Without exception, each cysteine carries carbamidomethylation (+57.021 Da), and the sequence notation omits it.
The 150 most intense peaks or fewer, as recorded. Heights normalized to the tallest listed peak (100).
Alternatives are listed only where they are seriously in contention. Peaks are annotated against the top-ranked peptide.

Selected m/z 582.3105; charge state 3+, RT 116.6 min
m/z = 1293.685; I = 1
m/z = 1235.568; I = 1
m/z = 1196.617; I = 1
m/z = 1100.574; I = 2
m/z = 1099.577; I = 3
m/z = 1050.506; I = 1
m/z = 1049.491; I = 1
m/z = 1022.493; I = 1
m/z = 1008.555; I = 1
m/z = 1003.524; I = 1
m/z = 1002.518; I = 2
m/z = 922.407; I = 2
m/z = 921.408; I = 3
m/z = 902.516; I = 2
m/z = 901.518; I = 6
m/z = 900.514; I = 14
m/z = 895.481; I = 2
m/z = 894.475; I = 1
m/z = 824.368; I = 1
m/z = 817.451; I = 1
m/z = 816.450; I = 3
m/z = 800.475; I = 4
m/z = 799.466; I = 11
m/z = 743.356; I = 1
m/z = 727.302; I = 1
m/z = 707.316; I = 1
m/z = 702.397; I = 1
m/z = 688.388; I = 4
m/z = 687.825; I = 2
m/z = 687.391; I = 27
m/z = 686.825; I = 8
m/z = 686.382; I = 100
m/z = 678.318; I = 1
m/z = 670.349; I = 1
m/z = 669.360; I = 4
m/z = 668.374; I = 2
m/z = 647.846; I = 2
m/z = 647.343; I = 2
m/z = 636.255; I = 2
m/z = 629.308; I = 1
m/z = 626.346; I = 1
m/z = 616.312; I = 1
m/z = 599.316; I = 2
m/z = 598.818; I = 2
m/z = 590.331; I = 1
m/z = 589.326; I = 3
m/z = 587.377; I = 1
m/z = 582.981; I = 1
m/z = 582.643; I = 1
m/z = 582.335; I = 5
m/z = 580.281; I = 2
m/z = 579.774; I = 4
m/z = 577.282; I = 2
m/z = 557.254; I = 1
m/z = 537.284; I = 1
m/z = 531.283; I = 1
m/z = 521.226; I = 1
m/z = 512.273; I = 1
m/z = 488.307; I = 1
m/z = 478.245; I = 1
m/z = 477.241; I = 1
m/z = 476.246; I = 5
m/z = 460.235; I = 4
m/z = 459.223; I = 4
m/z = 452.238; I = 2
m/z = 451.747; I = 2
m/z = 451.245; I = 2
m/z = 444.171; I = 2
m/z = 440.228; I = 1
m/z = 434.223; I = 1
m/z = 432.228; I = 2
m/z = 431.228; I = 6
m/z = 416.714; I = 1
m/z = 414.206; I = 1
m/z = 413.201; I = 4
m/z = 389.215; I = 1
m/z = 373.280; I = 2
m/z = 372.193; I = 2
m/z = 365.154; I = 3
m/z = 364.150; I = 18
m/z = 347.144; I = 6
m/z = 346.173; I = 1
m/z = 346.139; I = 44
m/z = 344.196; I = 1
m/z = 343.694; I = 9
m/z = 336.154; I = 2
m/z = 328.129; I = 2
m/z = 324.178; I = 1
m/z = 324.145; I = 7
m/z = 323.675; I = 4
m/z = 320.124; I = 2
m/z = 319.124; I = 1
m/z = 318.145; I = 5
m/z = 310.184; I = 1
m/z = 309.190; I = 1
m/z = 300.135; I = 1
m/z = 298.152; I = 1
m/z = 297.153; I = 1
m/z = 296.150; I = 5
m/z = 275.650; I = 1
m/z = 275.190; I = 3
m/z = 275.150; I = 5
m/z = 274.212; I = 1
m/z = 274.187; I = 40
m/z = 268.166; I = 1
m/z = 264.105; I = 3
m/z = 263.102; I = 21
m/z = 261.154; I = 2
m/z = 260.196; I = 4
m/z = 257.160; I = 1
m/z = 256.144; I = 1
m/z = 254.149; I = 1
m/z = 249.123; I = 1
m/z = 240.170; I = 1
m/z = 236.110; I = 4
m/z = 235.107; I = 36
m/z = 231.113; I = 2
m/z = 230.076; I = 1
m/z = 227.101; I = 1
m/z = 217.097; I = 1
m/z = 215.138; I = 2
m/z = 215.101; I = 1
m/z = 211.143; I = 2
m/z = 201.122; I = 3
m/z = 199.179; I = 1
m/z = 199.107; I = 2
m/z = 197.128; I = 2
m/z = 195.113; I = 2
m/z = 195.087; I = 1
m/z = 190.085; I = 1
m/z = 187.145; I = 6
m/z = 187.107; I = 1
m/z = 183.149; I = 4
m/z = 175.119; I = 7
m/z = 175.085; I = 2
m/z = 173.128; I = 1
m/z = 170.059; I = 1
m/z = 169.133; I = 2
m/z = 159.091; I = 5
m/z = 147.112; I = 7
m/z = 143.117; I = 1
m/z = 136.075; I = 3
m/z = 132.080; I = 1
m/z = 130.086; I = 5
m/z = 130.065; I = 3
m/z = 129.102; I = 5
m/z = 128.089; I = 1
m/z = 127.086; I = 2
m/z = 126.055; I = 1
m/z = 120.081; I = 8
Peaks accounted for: y1 +K 147.112 | y2 +L 260.196 | y3 +I 373.280 | y3^2 187.145 | y4 +D 488.307 | y5 +V 587.377 | y6 +D 702.397 | y7 +N 816.450 | y8 +W 1002.518 | y9 +P 1099.577 | y10 +P 1196.617 | y10^2 598.818 | y11 +P 1293.685 | y11^2 647.343 | b2 +HW 324.145 | b3 +K 452.238 | b4^2 +P 275.150 | b5^2 +P 323.675 | b9^2 579.774 | b10^2 +V 629.308 | b11^2 +D 686.825 | b12^2 +I 743.356 | y1-18 129.102 | y1-17 130.086 | b3-18 434.223 | b4-18 531.283 | b11-17^2 678.318 | a2 296.150 | immonium W 159.091 | b4^2 iso1 275.650 | a2 iso1 297.153 | b5^2 iso1 324.178 | b9^2 iso1 580.281 | y10^2 iso1 599.316 | y11^2 iso1 647.846 | y7 iso1 817.451 | y8 iso1 1003.524 | y9 iso1 1100.574
Possible peptides:
  HWKPPPWNDVDILK - 99%
Chemical formula: C84H121N21O20 | Theoretical neutral mass: 1743.9097 Da | Precursor mass error: -0.0 ppm | Explained intensity: 16% | Bond coverage: 12 of 13 | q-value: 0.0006 | Protein match: NADH dehydrogenase [ubiquinone] iron-sulfur protein 2, mitochondrial (Ndufs2, Q91WD5) | Organism: Mus musculus | Measured neutral mass: 1743.910 Da | Residues the ladder does not order: H1-W2

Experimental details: Taxon: Mus musculus. Experimental condition: genotype: wild type. Proteolysis: trypsin. Instrument used: Q Exactive Plus. Fragmentation used: HCD.